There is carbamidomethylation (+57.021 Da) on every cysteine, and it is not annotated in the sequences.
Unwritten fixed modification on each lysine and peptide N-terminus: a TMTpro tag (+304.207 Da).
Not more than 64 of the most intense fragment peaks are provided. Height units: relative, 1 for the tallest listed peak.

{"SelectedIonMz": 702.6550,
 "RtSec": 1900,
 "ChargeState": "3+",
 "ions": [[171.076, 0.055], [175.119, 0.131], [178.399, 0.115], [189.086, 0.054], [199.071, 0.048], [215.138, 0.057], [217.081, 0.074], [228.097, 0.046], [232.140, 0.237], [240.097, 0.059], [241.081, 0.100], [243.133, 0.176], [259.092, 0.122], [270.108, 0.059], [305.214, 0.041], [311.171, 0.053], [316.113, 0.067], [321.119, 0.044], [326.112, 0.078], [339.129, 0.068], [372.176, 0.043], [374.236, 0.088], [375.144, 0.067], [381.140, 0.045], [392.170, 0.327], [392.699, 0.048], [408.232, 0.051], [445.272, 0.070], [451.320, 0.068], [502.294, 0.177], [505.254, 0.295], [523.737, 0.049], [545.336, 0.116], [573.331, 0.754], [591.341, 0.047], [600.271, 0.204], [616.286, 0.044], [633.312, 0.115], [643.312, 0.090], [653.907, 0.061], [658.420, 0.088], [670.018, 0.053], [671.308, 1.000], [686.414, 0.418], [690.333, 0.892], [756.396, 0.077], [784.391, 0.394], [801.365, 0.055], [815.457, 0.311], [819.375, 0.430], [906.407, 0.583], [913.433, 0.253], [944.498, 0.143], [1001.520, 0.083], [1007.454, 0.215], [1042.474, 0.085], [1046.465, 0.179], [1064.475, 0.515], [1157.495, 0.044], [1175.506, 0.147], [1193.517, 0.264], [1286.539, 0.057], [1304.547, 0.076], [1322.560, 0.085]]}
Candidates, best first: {"S(ph)AGALEEGTSEGQLCGR": "very strong"}
Formula: C75[13C]7H138N23[15N]2O35PS
Calculated mass: 2104.9421 Da
Precursor mass error: +0.5 ppm
Share of listed intensity explained: 88%
From protein: Armadillo repeat-containing protein 10 (ARMC10, Q8N2F6)
Position in protein: 45-61
Taxon: Homo sapiens
Precursor neutral mass: 2104.943 Da
Fragment annotation: b4 at 671.31, y6 at 690.33, b4-H3PO4 at 573.33, y8 at 906.41, y10 at 1064.48, y7 at 819.38, b5-H3PO4 at 686.41, b5 at 784.39, y3 at 392.17, b6-H3PO4 at 815.46, y4 at 505.25, y11 at 1193.52, b6 at 913.43, y2 at 232.14, y9 at 1007.45, b3 at 600.27, y10-H2O at 1046.47, b3-H3PO4 at 502.29, LE internal at 243.13, y11-H2O at 1175.51, b7-H3PO4 at 944.50, y1 at 175.12, EE internal at 259.09, y5 at 633.31, EE-H2O internal at 241.08, a4 at 643.31, b7 at 1042.47, y12 at 1322.56, b8-H3PO4 at 1001.52, a5 at 756.40, y12-H2O at 1304.55, SE internal at 217.08, b2-H3PO4 at 445.27, y3-NH3 at 375.14, EEG internal at 316.11, LE-CO internal at 215.14, y7-H2O at 801.37, TS-H2O internal at 171.08, TS internal at 189.09, y10-H2O 2+ at 523.74, SE-H2O internal at 199.07, y5-NH3 at 616.29, LEE internal at 372.18, whole tag at 305.21

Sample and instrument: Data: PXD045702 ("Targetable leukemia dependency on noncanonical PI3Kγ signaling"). Organism: Homo sapiens. Sample conditions: extract: phosphopeptide enrichment (Fe-NTA). The enzyme used for digestion was trypsin. Fragmentation by HCD; spectra measured on Orbitrap Fusion Lumos.